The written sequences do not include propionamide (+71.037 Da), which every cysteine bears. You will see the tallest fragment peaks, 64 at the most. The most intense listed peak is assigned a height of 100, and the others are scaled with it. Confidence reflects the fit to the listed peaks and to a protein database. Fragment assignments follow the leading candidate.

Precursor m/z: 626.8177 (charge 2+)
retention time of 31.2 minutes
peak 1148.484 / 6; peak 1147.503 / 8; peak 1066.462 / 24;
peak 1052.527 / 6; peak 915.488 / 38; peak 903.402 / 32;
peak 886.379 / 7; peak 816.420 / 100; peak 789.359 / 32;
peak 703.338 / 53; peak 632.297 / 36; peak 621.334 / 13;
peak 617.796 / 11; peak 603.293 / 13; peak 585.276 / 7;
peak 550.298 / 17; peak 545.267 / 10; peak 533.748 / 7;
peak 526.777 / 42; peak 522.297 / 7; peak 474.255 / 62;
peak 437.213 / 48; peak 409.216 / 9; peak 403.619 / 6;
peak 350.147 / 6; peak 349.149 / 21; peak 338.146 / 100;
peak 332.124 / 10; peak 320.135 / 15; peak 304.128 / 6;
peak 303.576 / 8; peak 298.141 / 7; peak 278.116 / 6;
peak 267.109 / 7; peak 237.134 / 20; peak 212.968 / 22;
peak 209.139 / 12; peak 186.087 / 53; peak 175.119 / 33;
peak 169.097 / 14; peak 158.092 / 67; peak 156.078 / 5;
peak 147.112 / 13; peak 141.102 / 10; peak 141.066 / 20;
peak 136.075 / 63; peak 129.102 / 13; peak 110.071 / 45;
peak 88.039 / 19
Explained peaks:
imm. D: 88.039
imm. H: 110.071
int AP-CO: 141.102
y1-NH3: 158.092
int AP: 169.097
y1: 175.119
int HV-CO: 209.139
int HV: 237.134
int EH: 267.109
b3-H2O: 320.135
b3: 338.146
a4: 409.216
b4: 437.213
y10++: 526.777
y5: 545.267
b5: 550.298
b6: 621.334
y6: 632.297
y7: 703.338
y8: 816.420
y9: 915.488
Interpretation: AEHVLASAPSDR
Probability correct: 0.99
Modifications: none
Formula: C52H85N17O19
Mass error: +0.1 ppm
Intensity explained: 59%
Bond coverage: 7 of 11
Taxon: Bos taurus
Order not fixed by the main ion series: A1-E2, A8-D11

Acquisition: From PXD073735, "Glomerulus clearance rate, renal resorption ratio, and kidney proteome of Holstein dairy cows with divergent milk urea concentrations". This one is from Bos taurus. Experimental condition: strain: German Holstein; material: kidney cortex and medulla; medium: total mixed ration, 15% crude protein. The sample was digested using trypsin. Mass spectrometer used: Q Exactive HF.